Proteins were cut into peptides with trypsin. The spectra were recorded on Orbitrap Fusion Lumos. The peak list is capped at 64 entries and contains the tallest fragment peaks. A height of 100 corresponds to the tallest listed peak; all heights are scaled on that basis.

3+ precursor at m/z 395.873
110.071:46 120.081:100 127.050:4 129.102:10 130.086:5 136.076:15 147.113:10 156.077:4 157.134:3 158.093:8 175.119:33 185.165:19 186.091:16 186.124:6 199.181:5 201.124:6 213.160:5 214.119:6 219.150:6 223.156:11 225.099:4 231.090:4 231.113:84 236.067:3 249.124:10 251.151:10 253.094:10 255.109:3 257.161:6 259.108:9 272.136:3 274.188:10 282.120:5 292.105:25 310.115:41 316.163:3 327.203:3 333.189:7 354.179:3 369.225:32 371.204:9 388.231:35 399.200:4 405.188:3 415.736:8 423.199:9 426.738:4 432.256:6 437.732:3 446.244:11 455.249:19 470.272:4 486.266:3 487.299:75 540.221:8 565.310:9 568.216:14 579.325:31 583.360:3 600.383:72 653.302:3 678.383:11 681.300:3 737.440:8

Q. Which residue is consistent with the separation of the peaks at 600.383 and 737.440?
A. Between the peaks lies a gap of 137.057, matching histidine (H), for which the residue mass is 137.059.

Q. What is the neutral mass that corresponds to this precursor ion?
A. 1184.597 Da, which is the difference m/z − 1.00728 multiplied by 3.

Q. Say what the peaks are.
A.
| m/z | ion |
|---|---|
| 175.12 | y1 +R |
| 274.19 | y2 +V |
| 388.23 | y3 +N |
| 487.30 | y4 +V |
| 600.38 | y5 +L |
| 737.44 | y6 +H |
| 369.23 | y6++ |
| 426.74 | y7++ +D |
| 455.25 | y8++ +G |
| 158.09 | y1-NH3 |
| 257.16 | y2-NH3 |
| 371.20 | y3-NH3 |
| 470.27 | y4-NH3 |
| 583.36 | y5-NH3 |
| 446.24 | y8-H2O++ |
| 259.11 | b2-H2O |
| 568.22 | b5-H2O |
| 681.30 | b6-H2O |
| 249.12 | a2 |
| 185.17 | int(LV-CO) |
| 186.12 | int(VN-CO) |
| 213.16 | int(LV) |
| 214.12 | int(VN) |
| 223.16 | int(HL-CO) |
| 225.10 | int(DH-CO) |
| 251.15 | int(HL) |
| 253.09 | int(DH) |
| 310.12 | int(GDH) |
| 327.20 | int(LVN) |
| 423.20 | int(GDHL) |
| 110.07 | imm(H) |
| 120.08 | imm(F) |

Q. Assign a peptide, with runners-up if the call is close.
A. EFGDHLVNVR
Est. probability: 0.99

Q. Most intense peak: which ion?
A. m/z 120.081 is labelled imm(F), which refers to the immonium ion of phenylalanine.

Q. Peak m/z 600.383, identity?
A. The ion observed at m/z 600.383 is y5. It represents the last 5 residues (LVNVR), charge 1+.

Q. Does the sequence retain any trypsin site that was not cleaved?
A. None.

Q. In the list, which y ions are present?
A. y1, y2, y3, y4, y5, y6, y7 and y8.